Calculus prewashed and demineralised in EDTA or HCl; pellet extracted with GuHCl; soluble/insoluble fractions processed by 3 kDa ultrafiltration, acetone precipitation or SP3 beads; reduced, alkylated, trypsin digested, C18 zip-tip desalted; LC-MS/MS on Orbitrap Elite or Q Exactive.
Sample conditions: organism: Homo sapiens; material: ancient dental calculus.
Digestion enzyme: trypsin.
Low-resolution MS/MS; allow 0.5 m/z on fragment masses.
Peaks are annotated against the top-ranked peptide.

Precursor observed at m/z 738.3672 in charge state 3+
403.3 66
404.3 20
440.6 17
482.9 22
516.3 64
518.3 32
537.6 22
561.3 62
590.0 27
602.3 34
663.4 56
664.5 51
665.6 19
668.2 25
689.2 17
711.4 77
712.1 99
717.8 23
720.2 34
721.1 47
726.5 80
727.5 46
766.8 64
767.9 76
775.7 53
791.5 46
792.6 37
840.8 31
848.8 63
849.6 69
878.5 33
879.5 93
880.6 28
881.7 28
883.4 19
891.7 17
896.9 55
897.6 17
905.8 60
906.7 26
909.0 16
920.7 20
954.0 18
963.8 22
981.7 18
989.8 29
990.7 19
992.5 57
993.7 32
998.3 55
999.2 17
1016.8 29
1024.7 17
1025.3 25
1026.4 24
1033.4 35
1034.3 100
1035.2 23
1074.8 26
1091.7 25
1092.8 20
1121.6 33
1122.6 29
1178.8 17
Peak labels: -
Putative peptide: unidentified
Precursor neutral mass: 2212.080 Da